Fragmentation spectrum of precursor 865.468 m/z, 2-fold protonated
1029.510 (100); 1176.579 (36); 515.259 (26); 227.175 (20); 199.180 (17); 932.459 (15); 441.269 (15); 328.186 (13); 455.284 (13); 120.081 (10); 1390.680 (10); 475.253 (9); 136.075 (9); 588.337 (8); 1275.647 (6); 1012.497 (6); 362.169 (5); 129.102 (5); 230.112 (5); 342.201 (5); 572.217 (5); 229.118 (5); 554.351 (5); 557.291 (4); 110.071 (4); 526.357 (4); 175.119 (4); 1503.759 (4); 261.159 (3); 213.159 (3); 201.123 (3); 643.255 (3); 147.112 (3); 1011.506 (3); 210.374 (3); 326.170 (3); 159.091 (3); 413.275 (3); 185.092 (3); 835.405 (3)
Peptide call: LIIDVFPPGTVQMSGR
Estimated confidence: confident, 99%
Competing matches: nothing close
Mods: none
Molecular formula: C78H128N20O22S
Theoretical neutral mass: 1728.9233 Da
From protein: Nodal modulator 3-like (LOC116303117, A0A6P8INP4)
Neutral mass: 1728.921 Da
Labelled peaks: 120.081 (immonium F) | 175.119 (y(1)) | 199.180 (a(2)) | 201.123 (int. TV) | 227.175 (b(2)) | 229.118 (int. ID) | 328.186 (int. IDV) | 342.201 (int. IID) | 362.169 (int. DVF) | 441.269 (int. IIDV) | 455.284 (b(4)) | 475.253 (int. IDVF) | 515.259 (y(10)^2+) | 526.357 (a(5)) | 554.351 (b(5)) | 835.405 (y(8)) | 932.459 (y(9)) | 1011.506 (y(10)-H2O) | 1029.510 (y(10)) | 1176.579 (y(11)) | 1275.647 (y(12)) | 1390.680 (y(13)) | 1503.759 (y(14))

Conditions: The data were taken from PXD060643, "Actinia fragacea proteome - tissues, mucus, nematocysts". Source organism: Actinia fragacea. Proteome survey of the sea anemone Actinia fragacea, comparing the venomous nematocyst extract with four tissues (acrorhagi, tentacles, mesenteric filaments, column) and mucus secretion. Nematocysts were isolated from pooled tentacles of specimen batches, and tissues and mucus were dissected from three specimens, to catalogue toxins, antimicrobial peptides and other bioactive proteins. Recorded for this sample: material: nematocysts; extract: SDT buffer protein extract, trypsin digest. The proteins underwent trypsin digestion. Analysis was carried out on Q Exactive HF.